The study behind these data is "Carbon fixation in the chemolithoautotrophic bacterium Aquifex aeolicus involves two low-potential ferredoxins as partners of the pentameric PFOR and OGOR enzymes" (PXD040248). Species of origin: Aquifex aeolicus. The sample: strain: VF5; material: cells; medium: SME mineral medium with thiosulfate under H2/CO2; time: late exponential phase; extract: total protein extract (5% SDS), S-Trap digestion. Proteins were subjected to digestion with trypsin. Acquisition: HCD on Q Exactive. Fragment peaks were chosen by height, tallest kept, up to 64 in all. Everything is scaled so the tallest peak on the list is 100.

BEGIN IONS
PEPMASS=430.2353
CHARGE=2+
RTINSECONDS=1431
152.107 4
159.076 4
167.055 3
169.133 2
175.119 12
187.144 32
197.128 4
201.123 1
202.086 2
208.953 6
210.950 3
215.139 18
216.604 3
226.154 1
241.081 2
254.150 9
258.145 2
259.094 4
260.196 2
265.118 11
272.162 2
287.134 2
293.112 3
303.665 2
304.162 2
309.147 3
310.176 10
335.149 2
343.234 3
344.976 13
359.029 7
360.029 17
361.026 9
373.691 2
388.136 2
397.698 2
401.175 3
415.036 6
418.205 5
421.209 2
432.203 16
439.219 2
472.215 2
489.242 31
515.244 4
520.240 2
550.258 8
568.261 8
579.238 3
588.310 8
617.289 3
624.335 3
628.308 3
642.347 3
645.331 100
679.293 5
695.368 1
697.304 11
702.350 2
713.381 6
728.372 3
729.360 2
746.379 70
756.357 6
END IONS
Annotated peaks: 175.119 -> y1 +R; 304.162 -> y2 +E; 418.205 -> y3 +N; 489.242 -> y4 +A; 588.310 -> y5 +V; 645.331 -> y6 +G; 746.379 -> y7 +T; 373.691 -> y7 2+; 215.139 -> b2 +IT; 272.162 -> b3 +G; 287.134 -> y2-NH3; 401.175 -> y3-NH3; 472.215 -> y4-NH3; 628.308 -> y6-NH3; 728.372 -> y7-H2O; 197.128 -> b2-H2O; 254.150 -> b3-H2O; 187.144 -> a2; 159.076 -> int. TG; 258.145 -> int. TGV
Leading candidate: ITGVANER, 99%
Modified residues: none; Elemental formula: C35H62N12O13; Mass error: +0.1 ppm; Explained intensity: 60%; Neutral mass: 858.456 Da; Peptide ends: one end was not made by the enzyme; Order not fixed by the main ion series: none